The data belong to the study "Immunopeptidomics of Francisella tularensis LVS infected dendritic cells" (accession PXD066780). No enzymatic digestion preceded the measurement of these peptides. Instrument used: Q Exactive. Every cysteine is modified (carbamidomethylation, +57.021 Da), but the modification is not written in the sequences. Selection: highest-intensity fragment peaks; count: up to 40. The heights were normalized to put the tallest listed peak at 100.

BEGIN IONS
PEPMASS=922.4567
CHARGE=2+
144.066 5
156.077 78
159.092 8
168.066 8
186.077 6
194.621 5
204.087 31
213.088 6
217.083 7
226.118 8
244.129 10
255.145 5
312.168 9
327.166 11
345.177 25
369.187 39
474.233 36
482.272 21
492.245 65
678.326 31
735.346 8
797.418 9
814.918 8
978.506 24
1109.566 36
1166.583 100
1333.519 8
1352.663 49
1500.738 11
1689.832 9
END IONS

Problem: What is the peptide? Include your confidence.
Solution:
1. TDKFWGPSGAESVIGGVH: 0.99

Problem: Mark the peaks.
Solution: y13 (1166.583), y1 (156.077), b4 (492.245), y14 (1352.663), y4 (369.187), b4-H2O (474.233), y12 (1109.566), b5 (678.326), b3 (345.177), y5 (482.272), b3-H2O (327.166), internal DK (244.129), y3 (312.168), y8 (797.418), imm W (159.092), b6 (735.346), b2 (217.083), y2 (255.145)

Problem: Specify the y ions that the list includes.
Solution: y1, y2, y3, y4, y5, y8, y12, y13 and y14.

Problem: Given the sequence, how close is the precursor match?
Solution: The error is +4.8 ppm relative to the theoretical m/z of 922.4523.

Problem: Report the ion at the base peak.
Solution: The ion y13 accounts for m/z 1166.583: the last 13 residues (GPSGAESVIGGVH), charge 1+.

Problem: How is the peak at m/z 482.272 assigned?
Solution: The ion at m/z 482.272 is y5, corresponding to the last 5 residues (IGGVH), charge 1+.